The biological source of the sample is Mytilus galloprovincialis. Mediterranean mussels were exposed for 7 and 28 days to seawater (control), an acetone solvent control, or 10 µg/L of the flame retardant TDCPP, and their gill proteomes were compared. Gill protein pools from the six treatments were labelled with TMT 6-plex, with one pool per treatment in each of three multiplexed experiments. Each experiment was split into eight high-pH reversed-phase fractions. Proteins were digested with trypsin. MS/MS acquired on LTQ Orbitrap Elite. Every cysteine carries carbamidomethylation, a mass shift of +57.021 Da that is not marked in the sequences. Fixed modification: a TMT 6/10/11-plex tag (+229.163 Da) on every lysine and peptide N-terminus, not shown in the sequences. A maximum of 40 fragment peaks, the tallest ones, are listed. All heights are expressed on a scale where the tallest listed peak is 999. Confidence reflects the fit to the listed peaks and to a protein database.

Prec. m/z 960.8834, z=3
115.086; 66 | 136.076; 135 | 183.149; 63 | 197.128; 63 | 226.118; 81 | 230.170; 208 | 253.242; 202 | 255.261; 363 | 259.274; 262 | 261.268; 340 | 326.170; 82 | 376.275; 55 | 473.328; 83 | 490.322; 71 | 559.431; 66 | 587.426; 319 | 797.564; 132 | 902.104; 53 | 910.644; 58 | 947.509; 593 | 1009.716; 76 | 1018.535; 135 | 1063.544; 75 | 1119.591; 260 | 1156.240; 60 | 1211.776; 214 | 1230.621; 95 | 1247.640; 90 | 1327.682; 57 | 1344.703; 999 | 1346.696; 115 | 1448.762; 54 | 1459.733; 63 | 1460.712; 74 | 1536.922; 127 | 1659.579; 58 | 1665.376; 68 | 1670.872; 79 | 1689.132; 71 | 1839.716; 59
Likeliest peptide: KPIIVSDPLDPQTAPVIYNWR
Assignment confidence: 99%
Theoretical neutral mass: 2879.6315 Da | Mass error: -1.1 ppm | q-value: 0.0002 | Protein: PLAC domain-containing protein (MGAL_10B015494, A0A8B6BF67) | Position in protein: 236-256 | Protein's organism: Mytilus galloprovincialis | Neutral mass: 2879.628 Da | Residues the ladder does not order: P2-I3, S6-D7, P8-L9, P15-R21
Fragment matches: 1344.703 = y11; 947.509 = y7; 587.426 = b1; 1119.591 = y9; 1211.776 = b7; 230.170 = tag ion; 1018.535 = y8; 136.076 = imm(Y); 797.564 = b3; 1536.922 = b10; 1230.621 = y10-NH3; 1247.640 = y10; 326.170 = int(DPL); 226.118 = int(PQ); 1009.716 = b5; 559.431 = a1; 197.128 = int(PV); 1459.733 = y12; 910.644 = b4; 1327.682 = y11-NH3